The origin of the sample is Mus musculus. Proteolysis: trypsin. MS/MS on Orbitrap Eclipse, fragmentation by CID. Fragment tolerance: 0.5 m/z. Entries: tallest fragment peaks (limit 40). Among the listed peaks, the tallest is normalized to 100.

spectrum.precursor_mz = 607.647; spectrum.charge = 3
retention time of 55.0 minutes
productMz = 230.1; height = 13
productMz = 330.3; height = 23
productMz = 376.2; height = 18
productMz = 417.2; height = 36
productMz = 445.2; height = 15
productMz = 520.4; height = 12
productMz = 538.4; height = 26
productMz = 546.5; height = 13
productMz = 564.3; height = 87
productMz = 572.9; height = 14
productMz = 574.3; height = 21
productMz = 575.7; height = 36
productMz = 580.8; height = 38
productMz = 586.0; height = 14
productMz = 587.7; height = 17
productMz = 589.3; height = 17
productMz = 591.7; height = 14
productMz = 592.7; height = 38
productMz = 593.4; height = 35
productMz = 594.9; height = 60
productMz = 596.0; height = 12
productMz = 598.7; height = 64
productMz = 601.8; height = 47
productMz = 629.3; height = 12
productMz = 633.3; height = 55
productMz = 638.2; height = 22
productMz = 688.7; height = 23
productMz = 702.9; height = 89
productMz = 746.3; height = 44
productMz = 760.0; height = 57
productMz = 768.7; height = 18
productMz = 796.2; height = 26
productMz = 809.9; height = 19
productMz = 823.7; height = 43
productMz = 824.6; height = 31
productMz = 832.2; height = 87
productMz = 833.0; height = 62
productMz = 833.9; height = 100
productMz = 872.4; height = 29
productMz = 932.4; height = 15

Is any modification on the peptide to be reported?
Yes, modified as follows: a TMT 6/10/11-plex tag on the N-terminus.

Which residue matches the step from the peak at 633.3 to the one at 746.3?
The separation is 113.0, consistent with leucine or isoleucine (L/I) at residue mass 113.1.

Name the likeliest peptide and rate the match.
(tmt)-AAMRETWLSENQR
Assignment confidence: confident, 99%

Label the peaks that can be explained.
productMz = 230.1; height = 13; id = none
productMz = 330.3; height = 23; id = b4(2+)
productMz = 376.2; height = 18; id = none
productMz = 417.2; height = 36; id = y3
productMz = 445.2; height = 15; id = b6(2+)
productMz = 520.4; height = 12; id = none
productMz = 538.4; height = 26; id = b7(2+)
productMz = 546.5; height = 13; id = none
productMz = 564.3; height = 87; id = none
productMz = 572.9; height = 14; id = y9-18(2+)
productMz = 574.3; height = 21; id = none
productMz = 575.7; height = 36; id = none
productMz = 580.8; height = 38; id = none
productMz = 586.0; height = 14; id = b8-18(2+)
productMz = 587.7; height = 17; id = none
productMz = 589.3; height = 17; id = none
productMz = 591.7; height = 14; id = none
productMz = 592.7; height = 38; id = none
productMz = 593.4; height = 35; id = none
productMz = 594.9; height = 60; id = b8(2+)
productMz = 596.0; height = 12; id = none
productMz = 598.7; height = 64; id = none
productMz = 601.8; height = 47; id = precursor-18(3+)
productMz = 629.3; height = 12; id = b9-18(2+)
productMz = 633.3; height = 55; id = y5
productMz = 638.2; height = 22; id = b9(2+)
productMz = 688.7; height = 23; id = none
productMz = 702.9; height = 89; id = b10(2+)
productMz = 746.3; height = 44; id = y6
productMz = 760.0; height = 57; id = b11(2+)
productMz = 768.7; height = 18; id = none
productMz = 796.2; height = 26; id = none
productMz = 809.9; height = 19; id = none
productMz = 823.7; height = 43; id = b12(2+)
productMz = 824.6; height = 31; id = none
productMz = 832.2; height = 87; id = none
productMz = 833.0; height = 62; id = none
productMz = 833.9; height = 100; id = none
productMz = 872.4; height = 29; id = none
productMz = 932.4; height = 15; id = y7